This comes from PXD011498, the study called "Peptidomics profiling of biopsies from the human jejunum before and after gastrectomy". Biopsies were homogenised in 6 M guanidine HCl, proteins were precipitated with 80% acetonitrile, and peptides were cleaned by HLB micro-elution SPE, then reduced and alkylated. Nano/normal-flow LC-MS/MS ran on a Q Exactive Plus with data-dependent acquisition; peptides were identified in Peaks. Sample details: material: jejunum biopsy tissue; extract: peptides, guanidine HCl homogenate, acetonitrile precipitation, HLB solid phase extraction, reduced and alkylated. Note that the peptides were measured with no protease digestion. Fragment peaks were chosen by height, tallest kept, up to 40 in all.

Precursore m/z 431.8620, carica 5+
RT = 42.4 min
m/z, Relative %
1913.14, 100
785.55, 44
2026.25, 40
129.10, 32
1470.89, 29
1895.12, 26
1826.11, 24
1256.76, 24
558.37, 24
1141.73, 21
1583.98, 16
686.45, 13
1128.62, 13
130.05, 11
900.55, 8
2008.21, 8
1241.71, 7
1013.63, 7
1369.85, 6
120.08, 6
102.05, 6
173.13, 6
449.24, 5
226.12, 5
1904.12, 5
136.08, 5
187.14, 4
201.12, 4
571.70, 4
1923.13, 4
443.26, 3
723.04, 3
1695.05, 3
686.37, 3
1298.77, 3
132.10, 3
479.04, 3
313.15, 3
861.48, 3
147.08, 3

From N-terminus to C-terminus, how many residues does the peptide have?
19 residues long.

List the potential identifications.
(+42.01)-SLSNKLTLDKLDVKGKRVV
Chance of being right: 95%

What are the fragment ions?
y5 558.37; y6 686.45; y8 900.55; y9 1013.63; y10 1141.73; y11 1256.76; y12 1369.85; y13 1470.89; y14 1583.98; y16 1826.11; y17 1913.14; y18 2026.25; b1 130.05; y15-NH3 1695.05; y17-H2O 1895.12; y18-H2O 2008.21; a1 102.05; int(LS-CO) 173.13; int(LS) 201.12; int(LSNK) 443.26